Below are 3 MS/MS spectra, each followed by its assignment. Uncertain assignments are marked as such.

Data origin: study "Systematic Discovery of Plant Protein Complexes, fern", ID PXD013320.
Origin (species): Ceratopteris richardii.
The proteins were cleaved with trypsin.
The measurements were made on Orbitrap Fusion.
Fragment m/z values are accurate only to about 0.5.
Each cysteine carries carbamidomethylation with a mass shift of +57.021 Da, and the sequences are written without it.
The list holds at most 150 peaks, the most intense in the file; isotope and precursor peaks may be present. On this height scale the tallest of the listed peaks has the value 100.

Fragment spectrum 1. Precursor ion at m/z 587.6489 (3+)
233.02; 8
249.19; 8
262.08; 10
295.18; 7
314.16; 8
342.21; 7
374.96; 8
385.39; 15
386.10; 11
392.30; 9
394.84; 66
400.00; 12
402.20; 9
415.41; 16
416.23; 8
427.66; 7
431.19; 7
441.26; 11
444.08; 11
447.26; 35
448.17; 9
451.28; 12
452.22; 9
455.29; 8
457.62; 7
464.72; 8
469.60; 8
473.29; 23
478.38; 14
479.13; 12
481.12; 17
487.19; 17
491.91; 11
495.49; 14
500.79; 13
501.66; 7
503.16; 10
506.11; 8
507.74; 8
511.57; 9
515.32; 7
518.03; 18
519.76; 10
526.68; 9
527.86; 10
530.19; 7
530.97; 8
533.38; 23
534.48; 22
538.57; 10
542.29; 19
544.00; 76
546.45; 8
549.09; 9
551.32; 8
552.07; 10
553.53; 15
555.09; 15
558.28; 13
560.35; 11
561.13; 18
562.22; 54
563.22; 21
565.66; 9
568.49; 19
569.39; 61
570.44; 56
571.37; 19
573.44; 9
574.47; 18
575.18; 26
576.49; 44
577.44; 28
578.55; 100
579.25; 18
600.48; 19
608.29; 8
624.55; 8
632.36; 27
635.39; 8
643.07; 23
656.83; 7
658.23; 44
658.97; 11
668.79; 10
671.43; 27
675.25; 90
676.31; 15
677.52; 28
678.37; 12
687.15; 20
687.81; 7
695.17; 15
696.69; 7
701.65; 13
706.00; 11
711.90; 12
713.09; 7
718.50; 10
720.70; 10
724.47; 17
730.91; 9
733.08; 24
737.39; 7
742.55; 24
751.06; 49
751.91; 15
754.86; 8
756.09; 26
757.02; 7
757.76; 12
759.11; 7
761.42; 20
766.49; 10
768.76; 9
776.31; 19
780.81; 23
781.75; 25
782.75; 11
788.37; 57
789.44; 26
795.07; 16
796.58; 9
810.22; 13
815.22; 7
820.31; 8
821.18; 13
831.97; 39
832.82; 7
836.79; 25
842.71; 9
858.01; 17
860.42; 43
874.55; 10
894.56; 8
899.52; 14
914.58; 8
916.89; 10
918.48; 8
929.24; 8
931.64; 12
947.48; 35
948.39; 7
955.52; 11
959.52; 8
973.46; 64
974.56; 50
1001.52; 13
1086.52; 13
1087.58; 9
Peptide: VTISKDDTIILDGAGDK (very likely, 90%)
Interpreted peaks: 262.08: y2; 447.26: y5; 562.22: y6; 675.25: y7; 788.37: y8; 394.84: y8++; 451.28: y9++; 724.47: y14++; 314.16: b3; 860.42: b8; 973.46: b9; 487.19: b9++; 1086.52: b10; 544.00: b10++; 600.48: b11++; 658.23: b12++ or y7-NH3; 448.17: y5 M+1; 563.22: y6 M+1; 676.31: y7 M+1; 789.44: y8 M+1; 974.56: b9 M+1; 1087.58: b10 M+1

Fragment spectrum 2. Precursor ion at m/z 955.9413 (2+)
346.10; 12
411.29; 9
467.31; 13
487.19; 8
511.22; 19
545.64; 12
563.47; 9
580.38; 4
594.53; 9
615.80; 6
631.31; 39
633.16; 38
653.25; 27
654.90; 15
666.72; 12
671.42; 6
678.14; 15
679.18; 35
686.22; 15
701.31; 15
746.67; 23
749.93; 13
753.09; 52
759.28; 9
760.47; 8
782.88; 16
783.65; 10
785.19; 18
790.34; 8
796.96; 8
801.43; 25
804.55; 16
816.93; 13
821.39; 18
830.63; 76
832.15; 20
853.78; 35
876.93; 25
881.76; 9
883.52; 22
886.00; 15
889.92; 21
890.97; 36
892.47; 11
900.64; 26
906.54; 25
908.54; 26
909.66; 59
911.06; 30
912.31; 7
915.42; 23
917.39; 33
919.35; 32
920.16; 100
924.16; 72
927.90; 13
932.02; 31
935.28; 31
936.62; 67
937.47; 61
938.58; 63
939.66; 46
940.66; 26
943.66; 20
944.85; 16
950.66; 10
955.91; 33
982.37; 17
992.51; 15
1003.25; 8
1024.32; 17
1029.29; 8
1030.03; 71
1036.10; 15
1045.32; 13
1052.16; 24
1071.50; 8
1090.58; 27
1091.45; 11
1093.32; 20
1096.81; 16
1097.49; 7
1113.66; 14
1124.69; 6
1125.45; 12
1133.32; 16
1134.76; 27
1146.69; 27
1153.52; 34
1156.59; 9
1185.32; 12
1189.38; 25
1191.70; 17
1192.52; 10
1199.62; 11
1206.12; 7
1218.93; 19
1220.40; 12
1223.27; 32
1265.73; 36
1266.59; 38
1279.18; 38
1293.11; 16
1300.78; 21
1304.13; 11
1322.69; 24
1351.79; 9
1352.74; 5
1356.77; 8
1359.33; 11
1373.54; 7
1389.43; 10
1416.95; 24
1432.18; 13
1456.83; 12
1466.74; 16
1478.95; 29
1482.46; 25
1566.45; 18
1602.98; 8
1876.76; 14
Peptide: DESSPYAAM[Oxidation]LAAQDVAQK (toss-up, 60%); else other (toss-up, 40%)
Interpreted peaks: 346.10: y3; 759.28: y7; 830.63: y8; 943.66: y9; 1090.58: y10; 790.34: y15++; 679.18: b6; 821.39: b8; 1223.27: b12; 1466.74: b14; 671.42: y6-NH3; 1091.45: y10 M+1

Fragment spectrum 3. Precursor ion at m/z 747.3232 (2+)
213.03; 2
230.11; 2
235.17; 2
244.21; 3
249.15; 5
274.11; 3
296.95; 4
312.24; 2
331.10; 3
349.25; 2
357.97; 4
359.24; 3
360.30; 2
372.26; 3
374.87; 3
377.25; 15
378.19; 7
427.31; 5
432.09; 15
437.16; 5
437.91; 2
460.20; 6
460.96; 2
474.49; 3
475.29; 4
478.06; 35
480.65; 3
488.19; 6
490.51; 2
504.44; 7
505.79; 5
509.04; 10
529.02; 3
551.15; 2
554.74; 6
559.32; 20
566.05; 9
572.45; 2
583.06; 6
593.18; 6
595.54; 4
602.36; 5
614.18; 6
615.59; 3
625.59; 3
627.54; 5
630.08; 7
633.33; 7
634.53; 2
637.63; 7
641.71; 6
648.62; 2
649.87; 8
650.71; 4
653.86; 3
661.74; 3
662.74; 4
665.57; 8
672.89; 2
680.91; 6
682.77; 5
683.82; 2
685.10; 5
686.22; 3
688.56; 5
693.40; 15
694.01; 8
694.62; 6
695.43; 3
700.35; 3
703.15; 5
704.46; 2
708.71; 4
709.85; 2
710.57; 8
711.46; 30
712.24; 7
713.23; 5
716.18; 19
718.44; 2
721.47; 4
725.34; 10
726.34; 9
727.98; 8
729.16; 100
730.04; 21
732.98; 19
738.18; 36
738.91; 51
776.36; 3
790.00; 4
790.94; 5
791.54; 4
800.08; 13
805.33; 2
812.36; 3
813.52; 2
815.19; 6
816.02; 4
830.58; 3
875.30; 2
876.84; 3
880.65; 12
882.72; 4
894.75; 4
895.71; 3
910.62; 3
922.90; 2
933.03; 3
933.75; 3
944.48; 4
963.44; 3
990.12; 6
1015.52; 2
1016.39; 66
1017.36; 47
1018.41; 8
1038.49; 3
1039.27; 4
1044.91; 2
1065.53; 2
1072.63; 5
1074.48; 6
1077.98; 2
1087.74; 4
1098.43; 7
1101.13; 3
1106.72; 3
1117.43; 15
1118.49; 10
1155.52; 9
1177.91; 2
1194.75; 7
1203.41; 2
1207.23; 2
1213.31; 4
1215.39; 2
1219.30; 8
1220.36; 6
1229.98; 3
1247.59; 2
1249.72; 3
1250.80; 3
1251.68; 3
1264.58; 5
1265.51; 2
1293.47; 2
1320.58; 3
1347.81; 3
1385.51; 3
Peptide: NDFTPEEEEEVR (likely, 80%); else other (long shot, 20%)
Interpreted peaks: 274.11: y2; 1016.39: y8; 509.04: y8++; 1117.43: y9; 559.32: y9++; 1264.58: y10; 377.25: b3; 478.06: b4; 213.03: b2-NH3; 1203.41: b10-NH3; 738.18: p-H2O++; 1017.36: y8 M+1; 1118.49: y9 M+1; 1265.51: y10 M+1